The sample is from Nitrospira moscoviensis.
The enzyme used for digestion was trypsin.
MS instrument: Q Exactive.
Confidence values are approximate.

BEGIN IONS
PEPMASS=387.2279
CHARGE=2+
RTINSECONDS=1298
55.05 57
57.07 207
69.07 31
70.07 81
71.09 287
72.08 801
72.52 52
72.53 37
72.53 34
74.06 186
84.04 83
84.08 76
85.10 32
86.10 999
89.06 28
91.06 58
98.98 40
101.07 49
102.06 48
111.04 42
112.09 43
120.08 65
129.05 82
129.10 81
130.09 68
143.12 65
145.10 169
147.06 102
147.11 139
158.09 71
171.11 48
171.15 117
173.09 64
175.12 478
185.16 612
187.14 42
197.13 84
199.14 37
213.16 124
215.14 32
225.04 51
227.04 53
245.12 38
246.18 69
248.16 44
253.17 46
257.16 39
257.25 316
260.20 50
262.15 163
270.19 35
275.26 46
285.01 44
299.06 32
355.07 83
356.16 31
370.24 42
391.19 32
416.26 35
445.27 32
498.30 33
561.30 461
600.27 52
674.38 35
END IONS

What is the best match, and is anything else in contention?
VIGIESR
Probability: 99%

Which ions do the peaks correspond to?
y1	175.12
y2	262.15
y3	391.19
y5	561.30
y6	674.38
b2	213.16
y1-NH3	158.09
y2-NH3	245.12
a2	185.16
internal-IG-CO	143.12
internal-IG	171.11
immonium V	72.08
immonium E-H2O	84.04
immonium L/I	86.10
immonium E	102.06
immonium R-NH3	112.09

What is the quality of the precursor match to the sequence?
Calculated m/z 387.2294 implies an error of -3.9 ppm.

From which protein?
Adenine phosphoribosyltransferase (apt, A0A0K2G9E4), residues 55 to 61.